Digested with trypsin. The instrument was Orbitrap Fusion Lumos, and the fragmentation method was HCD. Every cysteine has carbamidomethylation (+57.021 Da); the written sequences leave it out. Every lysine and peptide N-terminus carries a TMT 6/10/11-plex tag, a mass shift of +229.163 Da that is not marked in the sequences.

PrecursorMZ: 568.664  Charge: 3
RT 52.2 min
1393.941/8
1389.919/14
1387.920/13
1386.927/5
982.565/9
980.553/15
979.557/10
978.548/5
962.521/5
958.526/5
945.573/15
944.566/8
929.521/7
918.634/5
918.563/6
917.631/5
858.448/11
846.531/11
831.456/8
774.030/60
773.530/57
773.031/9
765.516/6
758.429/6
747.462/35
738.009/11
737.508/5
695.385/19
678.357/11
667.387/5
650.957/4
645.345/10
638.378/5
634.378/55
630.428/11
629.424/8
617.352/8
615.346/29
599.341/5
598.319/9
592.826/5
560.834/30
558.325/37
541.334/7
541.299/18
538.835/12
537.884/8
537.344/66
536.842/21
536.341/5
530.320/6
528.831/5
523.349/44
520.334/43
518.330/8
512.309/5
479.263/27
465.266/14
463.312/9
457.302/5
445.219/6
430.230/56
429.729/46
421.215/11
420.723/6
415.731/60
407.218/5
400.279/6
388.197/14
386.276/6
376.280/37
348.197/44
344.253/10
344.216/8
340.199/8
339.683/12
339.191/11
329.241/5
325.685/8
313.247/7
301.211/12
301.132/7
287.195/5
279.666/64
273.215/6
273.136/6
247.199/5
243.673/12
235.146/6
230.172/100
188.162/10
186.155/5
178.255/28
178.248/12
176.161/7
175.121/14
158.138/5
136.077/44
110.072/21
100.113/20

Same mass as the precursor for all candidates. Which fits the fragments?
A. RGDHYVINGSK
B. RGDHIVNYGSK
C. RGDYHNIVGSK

Answer: A
Tally of matched b and y ions: 15 for A, 9 for B and 10 for C.

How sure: very high, 99%
Peak annotations: 110.072 [immonium H], 136.077 [immonium Y], 230.172 [whole tag], 279.666 [b3++], 339.191 [b4-H2O++], 339.683 [b4-NH3++], 348.197 [b4++], 376.280 [y1], 386.276 [b1], 420.723 [b5-H2O++], 421.215 [b5-NH3++], 429.729 [b5++], 463.312 [y2], 479.263 [b6++], 520.334 [y3], 541.299 [b3-NH3], 558.325 [b3], 592.826 [b8++], 617.352 [y4-NH3], 634.378 [y4], 667.387 [a4], 678.357 [b4-NH3], 695.385 [b4], 747.462 [y5], 846.531 [y6], 858.448 [b5]